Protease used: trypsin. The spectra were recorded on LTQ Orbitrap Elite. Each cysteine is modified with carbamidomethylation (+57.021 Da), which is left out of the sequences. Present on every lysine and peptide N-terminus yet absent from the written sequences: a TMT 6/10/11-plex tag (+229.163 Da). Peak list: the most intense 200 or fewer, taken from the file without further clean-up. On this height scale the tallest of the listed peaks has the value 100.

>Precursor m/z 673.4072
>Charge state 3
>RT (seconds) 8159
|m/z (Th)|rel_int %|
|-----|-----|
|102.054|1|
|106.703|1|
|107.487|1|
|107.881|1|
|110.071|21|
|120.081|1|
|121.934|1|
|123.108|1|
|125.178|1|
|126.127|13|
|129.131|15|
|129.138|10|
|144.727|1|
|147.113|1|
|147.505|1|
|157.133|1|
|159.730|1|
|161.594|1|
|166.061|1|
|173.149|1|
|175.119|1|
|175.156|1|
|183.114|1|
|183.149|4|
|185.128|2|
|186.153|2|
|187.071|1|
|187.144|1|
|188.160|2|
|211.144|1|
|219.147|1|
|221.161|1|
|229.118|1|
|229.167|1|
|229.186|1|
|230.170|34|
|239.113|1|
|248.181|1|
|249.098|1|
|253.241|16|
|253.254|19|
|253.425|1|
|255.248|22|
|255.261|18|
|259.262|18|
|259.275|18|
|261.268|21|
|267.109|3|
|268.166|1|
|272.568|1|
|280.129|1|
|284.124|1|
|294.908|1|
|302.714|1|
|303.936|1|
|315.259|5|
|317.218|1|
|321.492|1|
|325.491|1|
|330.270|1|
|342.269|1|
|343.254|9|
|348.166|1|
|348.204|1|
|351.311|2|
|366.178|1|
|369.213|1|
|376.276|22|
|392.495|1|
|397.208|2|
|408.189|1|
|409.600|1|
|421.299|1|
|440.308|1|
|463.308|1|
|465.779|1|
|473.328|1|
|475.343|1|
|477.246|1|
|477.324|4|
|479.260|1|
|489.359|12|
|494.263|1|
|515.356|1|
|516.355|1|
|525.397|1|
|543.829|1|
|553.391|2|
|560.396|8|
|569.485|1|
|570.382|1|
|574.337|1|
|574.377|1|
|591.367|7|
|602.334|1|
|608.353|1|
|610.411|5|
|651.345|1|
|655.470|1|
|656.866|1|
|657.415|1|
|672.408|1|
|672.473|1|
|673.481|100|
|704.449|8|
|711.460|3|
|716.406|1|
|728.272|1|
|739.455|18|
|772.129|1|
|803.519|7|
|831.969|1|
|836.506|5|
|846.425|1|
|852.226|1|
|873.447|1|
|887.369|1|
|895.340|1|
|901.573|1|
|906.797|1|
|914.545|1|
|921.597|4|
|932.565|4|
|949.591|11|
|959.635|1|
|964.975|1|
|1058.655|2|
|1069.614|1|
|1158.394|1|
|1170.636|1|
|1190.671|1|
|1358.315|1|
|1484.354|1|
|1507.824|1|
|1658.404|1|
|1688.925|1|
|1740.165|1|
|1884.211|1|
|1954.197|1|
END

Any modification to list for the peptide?
No.

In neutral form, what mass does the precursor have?
2017.200 Da, i.e. (m/z − 1.00728) × 3.

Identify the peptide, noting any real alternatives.
LPIGEPLHEVLNTK
Estimated confidence: 0.99

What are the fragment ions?
102.054: immonium E, 110.071: immonium H, 126.127: reporter, 129.131: reporter, 129.138: reporter, 230.170: intact tag, 268.166: int(PIG), 284.124: int(GEP), 315.259: a1, 343.254: b1, 348.166: int(HEV-H2O), 348.204: int(PLH), 366.178: int(HEV), 376.276: y1, 397.208: int(PIGE), 440.308: b2, 477.246: int(EPLH), 477.324: y2, 479.260: int(LHEV), 494.263: int(PIGEP), 525.397: a3, 543.829: b8²⁺, 553.391: b3, 574.337: y3-NH3, 591.367: y3, 608.353: b9²⁺, 610.411: b4, 704.449: y4, 711.460: a5, 739.455: b5, 803.519: y5, 836.506: b6, 914.545: y6-H2O, 921.597: a7, 932.565: y6, 949.591: b7, 1069.614: y7

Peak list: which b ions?
b1, b2, b3, b4, b5, b6, b7, b8 and b9.